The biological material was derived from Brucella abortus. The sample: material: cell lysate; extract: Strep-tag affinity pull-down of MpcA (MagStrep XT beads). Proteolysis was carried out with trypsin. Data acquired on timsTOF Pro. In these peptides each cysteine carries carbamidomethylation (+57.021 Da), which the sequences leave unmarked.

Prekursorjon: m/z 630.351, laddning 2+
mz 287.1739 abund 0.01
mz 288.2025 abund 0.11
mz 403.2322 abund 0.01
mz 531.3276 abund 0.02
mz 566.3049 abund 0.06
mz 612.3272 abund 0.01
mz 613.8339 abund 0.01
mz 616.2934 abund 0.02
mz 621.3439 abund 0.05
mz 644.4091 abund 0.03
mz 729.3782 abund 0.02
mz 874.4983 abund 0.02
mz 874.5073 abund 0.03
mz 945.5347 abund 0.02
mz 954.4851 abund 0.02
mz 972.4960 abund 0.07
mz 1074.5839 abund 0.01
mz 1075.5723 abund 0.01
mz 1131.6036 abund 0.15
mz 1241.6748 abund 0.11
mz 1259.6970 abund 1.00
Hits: {"KGEATEIKDLR": "99%"}
Mods: none; Calculated mass: 1258.6881 Da; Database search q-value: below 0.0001; Taxon: Brucella abortus; Observed mass: 1258.687 Da; Order not shown by the fragments: T5-E6, L10-R11
What each peak is:
* 287.17 = a3
* 288.20 = y2
* 403.23 = y3
* 531.33 = y4
* 566.30 = y10^2+
* 616.29 = b6
* 621.34 = parent-H2O^2+
* 644.41 = y5
* 729.38 = b7
* 874.50 = y7
* 945.53 = y8
* 954.49 = b9-H2O
* 972.50 = b9
* 1074.58 = y9
* 1131.60 = y10
* 1259.70 = parent